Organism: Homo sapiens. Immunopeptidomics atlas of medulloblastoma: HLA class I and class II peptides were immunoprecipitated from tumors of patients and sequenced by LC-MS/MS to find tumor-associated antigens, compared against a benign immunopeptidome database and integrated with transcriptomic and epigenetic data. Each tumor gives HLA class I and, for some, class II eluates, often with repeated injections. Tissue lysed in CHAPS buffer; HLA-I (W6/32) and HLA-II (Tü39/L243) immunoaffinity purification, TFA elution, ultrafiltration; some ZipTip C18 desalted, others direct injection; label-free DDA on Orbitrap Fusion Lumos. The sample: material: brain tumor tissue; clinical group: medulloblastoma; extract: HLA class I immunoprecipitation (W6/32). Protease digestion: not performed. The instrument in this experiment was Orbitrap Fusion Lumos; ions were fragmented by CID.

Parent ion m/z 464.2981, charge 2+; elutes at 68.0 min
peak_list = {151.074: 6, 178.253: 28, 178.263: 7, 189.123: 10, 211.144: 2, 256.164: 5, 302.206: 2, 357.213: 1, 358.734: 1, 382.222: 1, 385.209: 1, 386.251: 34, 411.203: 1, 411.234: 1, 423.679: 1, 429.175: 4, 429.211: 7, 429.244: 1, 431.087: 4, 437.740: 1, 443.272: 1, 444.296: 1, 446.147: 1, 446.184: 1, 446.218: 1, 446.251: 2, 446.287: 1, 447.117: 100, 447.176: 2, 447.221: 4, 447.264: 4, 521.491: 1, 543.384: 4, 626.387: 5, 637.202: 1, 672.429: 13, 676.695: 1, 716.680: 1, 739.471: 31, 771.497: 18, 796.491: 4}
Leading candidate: GVVEKLIGL
Match confidence: 0.99
Modified residues: none
Explained intensity: 40%
Backbone bonds with an ion: 6 of 8
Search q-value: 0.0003
Protein: Synaptic vesicle membrane protein VAT-1 homolog-like (VAT1L, Q9HCJ6)
Identified fragments: 386.25 (y7^2), 739.47 (b7), 771.50 (y7), 672.43 (y6), 189.12 (y2), 256.16 (b3), 626.39 (b6), 796.49 (b8), 543.38 (y5), 302.21 (y3), 357.21 (a4), 385.21 (b4)